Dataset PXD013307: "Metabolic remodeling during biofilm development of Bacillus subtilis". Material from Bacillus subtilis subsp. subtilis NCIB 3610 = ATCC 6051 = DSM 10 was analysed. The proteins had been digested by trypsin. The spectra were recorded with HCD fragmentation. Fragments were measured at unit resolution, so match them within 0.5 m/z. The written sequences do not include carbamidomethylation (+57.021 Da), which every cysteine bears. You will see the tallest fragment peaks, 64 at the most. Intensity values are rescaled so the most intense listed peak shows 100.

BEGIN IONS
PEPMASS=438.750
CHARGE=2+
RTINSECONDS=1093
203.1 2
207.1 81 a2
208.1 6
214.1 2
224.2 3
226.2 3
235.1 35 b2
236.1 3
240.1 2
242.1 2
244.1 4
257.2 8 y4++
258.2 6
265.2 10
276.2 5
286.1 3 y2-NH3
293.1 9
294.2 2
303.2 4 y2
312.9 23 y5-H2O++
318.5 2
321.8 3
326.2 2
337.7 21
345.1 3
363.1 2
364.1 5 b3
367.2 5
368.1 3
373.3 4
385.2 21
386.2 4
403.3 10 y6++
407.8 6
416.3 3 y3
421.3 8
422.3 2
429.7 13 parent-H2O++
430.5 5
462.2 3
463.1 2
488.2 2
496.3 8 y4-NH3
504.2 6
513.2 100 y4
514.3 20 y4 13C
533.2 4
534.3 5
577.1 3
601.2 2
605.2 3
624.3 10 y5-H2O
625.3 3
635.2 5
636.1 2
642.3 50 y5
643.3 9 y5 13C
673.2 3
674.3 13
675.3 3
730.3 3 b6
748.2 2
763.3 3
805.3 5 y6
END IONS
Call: AYEPIRK (near certain)
Theoretical neutral mass: 875.4865 Da
Intensity explained: 65%
Observed mass: 875.485 Da
Residues whose order the peaks leave open: none